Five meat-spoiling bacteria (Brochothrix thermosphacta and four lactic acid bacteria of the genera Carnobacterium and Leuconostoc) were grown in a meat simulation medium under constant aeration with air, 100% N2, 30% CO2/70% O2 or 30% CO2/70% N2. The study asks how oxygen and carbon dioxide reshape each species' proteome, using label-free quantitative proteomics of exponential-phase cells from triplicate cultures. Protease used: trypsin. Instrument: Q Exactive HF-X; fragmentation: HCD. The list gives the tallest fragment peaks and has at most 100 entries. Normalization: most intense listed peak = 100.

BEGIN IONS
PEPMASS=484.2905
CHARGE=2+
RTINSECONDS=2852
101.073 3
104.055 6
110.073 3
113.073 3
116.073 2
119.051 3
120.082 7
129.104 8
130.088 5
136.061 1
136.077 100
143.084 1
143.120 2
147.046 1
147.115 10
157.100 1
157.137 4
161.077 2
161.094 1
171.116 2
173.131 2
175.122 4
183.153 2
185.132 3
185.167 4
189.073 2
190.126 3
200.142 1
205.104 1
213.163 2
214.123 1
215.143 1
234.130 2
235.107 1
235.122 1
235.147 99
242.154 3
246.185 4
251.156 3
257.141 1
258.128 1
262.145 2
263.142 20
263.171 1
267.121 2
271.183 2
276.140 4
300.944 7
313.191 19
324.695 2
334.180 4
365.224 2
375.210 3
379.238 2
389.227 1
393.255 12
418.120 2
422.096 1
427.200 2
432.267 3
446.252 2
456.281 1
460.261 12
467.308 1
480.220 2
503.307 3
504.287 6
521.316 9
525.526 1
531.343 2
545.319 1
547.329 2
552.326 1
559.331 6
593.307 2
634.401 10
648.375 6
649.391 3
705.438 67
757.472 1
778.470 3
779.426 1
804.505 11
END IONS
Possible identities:
1. YVAIQFVK	99%
PTMs: none
Chemical formula: C48H74N10O11
Mass error: +13.0 ppm
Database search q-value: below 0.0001
Measured neutral mass: 966.566 Da
Order taken from the database: none
Peak identities: imm Y (136.077), a2 (235.147), y6 (705.438), b2 (263.142), internal AIQ (313.191), internal AIQF (460.261), y3 (393.255), y7 (804.505), y5 (634.401), y1 (147.115), y4 (521.316), y1-H2O (129.104), imm F (120.082), y4-NH3 (504.287), y1-NH3 (130.088), y2 (246.185), b3 (334.180), internal AI-CO (157.137), internal QF (276.140), internal AI (185.132), internal IQ (242.154), imm Q (101.073), internal QFV (375.210), y4-H2O (503.307), internal VA (171.116), internal VA-CO (143.120)